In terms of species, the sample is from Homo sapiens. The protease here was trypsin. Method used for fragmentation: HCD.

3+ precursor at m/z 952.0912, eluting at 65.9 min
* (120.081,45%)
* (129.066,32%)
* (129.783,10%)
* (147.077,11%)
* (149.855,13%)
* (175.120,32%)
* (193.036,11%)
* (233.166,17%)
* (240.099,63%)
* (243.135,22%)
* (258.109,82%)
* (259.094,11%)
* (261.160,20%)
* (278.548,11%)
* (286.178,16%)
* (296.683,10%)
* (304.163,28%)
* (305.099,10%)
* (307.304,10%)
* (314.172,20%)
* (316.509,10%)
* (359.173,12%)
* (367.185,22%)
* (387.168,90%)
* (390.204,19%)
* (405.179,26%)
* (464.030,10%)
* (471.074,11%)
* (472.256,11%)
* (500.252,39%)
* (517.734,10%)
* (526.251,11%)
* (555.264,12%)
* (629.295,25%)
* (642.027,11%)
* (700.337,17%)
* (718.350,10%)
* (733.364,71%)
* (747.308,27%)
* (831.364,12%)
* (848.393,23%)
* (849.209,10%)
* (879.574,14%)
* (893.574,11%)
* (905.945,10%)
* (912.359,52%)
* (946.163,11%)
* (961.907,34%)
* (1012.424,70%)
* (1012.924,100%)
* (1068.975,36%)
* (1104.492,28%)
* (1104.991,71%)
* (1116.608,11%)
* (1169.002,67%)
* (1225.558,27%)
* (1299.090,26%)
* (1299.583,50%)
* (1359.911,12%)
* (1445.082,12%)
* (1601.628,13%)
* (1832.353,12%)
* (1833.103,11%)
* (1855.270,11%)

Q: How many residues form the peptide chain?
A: Residue count: 25.

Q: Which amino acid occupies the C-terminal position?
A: Arginine, R.

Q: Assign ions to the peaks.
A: 120.081 -> imm(F), 129.066 -> internal AG, 175.120 -> y1, 233.166 -> internal FL-28, 240.099 -> b2-18, 243.135 -> internal LE, 258.109 -> b2, 259.094 -> internal EE, 261.160 -> internal FL, 286.178 -> internal AIT, 304.163 -> y2, 314.172 -> internal LEA, 367.185 -> y6^2, 387.168 -> b3-18, 390.204 -> internal FLE, 405.179 -> b3, 500.252 -> b4-18, 629.295 -> b5-18, 700.337 -> b6-18, 718.350 -> b6, 733.364 -> y6, 747.308 -> y12^2, 831.364 -> y7-17, 848.393 -> y7, 912.359 -> y16^2, 961.907 -> y17^2, 1012.424 -> y18^2, 1012.924 -> y18^2 isotope, 1068.975 -> y19^2, 1104.492 -> y20^2, 1104.991 -> y20^2 isotope, 1169.002 -> y21^2, 1225.558 -> y22^2, 1299.090 -> y23^2, 1299.583 -> y23^2 isotope

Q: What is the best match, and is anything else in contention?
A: EQFLEAITVSAGDEEEEEDGSREER [almost certain]